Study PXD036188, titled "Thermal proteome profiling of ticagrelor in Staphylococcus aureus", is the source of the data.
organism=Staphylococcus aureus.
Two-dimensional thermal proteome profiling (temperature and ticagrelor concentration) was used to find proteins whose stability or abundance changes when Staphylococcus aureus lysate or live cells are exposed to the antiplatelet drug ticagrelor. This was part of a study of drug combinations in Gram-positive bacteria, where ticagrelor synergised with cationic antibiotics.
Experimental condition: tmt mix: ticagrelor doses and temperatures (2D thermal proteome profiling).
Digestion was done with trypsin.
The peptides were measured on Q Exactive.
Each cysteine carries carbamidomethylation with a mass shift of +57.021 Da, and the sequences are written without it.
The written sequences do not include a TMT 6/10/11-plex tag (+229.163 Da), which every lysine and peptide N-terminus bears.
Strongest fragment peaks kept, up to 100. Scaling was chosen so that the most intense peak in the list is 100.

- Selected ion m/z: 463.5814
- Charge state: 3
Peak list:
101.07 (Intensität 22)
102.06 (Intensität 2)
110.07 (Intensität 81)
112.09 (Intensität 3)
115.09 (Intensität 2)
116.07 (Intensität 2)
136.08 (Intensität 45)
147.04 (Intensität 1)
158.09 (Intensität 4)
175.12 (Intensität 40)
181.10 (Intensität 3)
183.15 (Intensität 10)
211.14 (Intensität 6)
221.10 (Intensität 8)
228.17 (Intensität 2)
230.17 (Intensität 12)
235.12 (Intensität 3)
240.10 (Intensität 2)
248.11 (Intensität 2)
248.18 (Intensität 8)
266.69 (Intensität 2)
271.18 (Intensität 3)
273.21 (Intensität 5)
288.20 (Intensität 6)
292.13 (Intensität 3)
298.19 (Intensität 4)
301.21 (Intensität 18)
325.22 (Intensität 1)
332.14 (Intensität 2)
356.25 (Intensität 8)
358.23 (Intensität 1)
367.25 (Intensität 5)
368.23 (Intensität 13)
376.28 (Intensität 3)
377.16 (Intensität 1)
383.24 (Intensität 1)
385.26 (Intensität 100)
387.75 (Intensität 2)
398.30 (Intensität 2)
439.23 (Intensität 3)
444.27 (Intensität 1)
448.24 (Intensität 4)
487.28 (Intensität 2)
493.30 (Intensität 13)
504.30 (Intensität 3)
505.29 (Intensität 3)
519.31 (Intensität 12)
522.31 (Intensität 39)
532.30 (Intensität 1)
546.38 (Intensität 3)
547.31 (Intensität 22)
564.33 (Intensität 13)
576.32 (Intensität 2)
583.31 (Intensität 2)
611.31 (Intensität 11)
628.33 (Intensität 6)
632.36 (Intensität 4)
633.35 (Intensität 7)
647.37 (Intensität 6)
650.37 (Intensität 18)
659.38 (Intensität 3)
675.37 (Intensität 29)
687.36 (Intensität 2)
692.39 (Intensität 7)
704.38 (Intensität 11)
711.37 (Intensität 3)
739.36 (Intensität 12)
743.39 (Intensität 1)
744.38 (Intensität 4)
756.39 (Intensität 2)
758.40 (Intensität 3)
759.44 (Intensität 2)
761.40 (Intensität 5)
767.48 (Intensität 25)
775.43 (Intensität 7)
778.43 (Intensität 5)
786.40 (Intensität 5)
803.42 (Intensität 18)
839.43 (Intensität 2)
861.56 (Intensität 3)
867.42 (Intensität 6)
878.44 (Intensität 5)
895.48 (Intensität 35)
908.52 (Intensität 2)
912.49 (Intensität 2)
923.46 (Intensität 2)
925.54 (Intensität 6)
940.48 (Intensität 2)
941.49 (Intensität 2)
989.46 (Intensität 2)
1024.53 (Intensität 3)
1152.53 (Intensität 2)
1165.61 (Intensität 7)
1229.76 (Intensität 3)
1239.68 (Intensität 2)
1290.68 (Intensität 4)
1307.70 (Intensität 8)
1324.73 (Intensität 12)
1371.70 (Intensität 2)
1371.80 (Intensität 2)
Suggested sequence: AM[Oxidation]YQQHPIR (secure)
Molecular formula: C58[13C]4H98N17[15N]O16S | Share of listed intensity explained: 66% | Cleavages seen: 8 of 8 | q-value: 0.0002 | Measured neutral mass: 1387.722 Da | Order not fixed by the main ion series: none
Peaks accounted for: {"101.07": "imm Q", "110.07": "imm H", "112.09": "imm R-NH3", "136.08": "imm Y", "158.09": "y1-NH3", "175.12": "y1", "183.15": "PI-CO internal", "211.14": "PI internal", "230.17": "tag ion", "235.12": "HP internal", "271.18": "y2-NH3", "273.21": "a1", "288.20": "y2", "292.13": "YQ internal", "301.21": "b1", "367.25": "y3-H2O", "368.23": "y3-NH3", "385.26": "y3", "448.24": "b2", "504.30": "y4-H2O", "505.29": "y4-NH3", "522.31": "y4", "547.31": "b3-CH4SO", "583.31": "a3", "611.31": "b3", "633.35": "y5-NH3", "650.37": "y5", "675.37": "b4-CH4SO", "711.37": "a4", "739.36": "b4", "761.40": "y6-NH3", "778.43": "y6", "803.42": "b5-CH4SO", "839.43": "a5", "867.42": "b5", "940.48": "b6-CH4SO", "941.49": "y7", "1024.53": "y8-CH4SO"}